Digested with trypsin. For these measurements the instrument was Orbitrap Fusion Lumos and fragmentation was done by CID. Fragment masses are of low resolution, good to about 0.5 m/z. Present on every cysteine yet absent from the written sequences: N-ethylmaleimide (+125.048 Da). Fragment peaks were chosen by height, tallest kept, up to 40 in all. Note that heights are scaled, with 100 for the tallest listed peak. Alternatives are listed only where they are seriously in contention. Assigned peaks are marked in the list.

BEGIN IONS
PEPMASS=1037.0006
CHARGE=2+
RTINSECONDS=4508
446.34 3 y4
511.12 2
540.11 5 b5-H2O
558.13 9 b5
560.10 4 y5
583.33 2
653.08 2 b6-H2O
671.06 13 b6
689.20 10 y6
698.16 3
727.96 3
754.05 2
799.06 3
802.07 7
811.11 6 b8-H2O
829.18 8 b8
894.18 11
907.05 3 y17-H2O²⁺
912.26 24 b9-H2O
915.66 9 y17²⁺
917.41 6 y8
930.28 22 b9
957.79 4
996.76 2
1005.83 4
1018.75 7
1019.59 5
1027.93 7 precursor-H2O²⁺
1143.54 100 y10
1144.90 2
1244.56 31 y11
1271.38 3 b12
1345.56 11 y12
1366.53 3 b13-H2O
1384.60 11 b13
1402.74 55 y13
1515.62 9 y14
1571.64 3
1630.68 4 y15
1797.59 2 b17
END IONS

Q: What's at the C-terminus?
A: Arginine [R].

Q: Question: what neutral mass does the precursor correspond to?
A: M = (m/z − 1.00728) × 2 = 2071.987 Da.

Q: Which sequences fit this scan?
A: IEAEDIGTTPEDIENGITR
Confidence in the match: 99%

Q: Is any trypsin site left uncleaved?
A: There are none.

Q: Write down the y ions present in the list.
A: y4, y5, y6, y8, y10, y11, y12, y13, y14, y15 and y17.